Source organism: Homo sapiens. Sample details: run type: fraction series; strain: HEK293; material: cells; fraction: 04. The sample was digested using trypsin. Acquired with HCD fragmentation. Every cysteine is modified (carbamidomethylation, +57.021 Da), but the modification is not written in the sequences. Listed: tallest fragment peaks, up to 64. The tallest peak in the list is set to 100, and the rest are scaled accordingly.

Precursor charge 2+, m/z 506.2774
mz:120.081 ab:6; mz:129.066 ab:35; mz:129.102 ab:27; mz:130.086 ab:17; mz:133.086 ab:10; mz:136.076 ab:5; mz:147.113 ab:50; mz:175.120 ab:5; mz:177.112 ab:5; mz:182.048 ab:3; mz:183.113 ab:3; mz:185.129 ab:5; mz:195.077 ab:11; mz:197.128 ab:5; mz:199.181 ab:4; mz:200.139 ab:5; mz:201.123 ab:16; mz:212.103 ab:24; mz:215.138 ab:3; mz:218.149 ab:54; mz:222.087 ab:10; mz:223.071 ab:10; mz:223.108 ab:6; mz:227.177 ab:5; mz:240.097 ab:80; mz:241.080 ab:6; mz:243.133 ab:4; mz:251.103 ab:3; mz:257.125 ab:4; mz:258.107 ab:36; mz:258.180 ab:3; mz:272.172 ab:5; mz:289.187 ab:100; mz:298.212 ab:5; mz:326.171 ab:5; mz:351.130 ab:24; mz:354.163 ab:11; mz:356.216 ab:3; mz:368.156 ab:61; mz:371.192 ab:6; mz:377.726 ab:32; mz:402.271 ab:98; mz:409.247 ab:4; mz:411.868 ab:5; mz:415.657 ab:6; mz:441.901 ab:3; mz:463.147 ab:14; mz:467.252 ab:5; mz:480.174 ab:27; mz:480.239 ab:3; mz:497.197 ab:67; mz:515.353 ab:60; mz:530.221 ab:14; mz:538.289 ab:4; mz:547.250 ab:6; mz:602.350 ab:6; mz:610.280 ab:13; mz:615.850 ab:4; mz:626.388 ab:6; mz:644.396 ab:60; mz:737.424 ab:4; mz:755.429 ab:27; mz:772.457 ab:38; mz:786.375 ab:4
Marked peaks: 147.11 = y1 +K; 218.15 = y2 +A; 289.19 = y3 +A; 402.27 = y4 +L; 515.35 = y5 +I; 258.18 = y5^2; 644.40 = y6 +E; 772.46 = y7 +Q; 240.10 = b2 +[-17.0265]-QQ; 368.16 = b3 +Q; 497.20 = b4 +E; 610.28 = b5 +I; 129.10 = y1-H2O; 130.09 = y1-NH3; 200.14 = y2-H2O; 201.12 = y2-NH3; 626.39 = y6-H2O; 755.43 = y7-NH3; 377.73 = y7-H2O^2; 222.09 = b2-H2O; 223.07 = b2-NH3; 351.13 = b3-NH3; 480.17 = b4-NH3; 212.10 = a2; 185.13 = LA internal; 199.18 = IL-CO internal; 215.14 = EI-CO internal; 227.18 = IL internal; 243.13 = EI internal; 257.13 = QQ internal; 258.11 = QE internal; 298.21 = ILA internal; 356.22 = EIL internal; 371.19 = QEI internal
Rank 1: [-17.0265]-QQQEILAAK - 99%
Molecular formula: C44H74N12O15
Calculated mass: 1010.5397 Da
Mass error: +0.6 ppm
Protein's organism: Homo sapiens
Observed mass: 1010.540 Da